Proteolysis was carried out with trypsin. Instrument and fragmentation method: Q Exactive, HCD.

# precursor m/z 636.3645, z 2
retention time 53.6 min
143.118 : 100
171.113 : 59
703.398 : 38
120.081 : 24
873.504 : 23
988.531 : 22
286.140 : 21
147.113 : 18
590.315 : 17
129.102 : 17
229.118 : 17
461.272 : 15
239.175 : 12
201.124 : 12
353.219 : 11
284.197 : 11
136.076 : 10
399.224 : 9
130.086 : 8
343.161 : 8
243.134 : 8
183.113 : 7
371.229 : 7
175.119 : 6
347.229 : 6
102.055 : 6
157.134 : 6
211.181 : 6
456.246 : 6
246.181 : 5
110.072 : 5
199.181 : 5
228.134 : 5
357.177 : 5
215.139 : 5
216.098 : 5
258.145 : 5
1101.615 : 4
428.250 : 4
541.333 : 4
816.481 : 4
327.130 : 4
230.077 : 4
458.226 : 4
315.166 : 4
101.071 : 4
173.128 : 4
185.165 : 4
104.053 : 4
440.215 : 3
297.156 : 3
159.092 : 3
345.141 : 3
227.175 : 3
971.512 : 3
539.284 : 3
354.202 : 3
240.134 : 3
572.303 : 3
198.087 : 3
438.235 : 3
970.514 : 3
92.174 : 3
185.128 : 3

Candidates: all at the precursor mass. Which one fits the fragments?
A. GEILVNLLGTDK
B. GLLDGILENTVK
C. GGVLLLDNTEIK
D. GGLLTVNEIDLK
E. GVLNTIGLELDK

Answer: B

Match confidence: 99%
Peaks accounted for:
ion	m/z
immonium E	102.055
y1-18	129.102
y1-17	130.086
a2	143.118
y1	147.113
b2	171.113
internal TV-28	173.128
internal TV-18	183.113
internal NT-18	198.087
internal LL-28	199.181
internal TV	201.124
internal LE-28	215.139
internal NT	216.098
internal LL	227.175
internal LD	229.118
internal LE	243.134
y2	246.181
b3	284.197
internal LDG	286.140
internal NTV-18	297.156
internal NTV	315.166
internal ENT-18	327.130
internal ENT	345.141
y3	347.229
internal LEN	357.177
a4	371.229
b4	399.224
y8-18^2	428.250
b5-18	438.235
b5	456.246
internal LENT	458.226
y4	461.272
y5-18	572.303
y5	590.315
y6	703.398
y7	816.481
y8	873.504
y9-18	970.514
y9-17	971.512
y9	988.531
y10	1101.615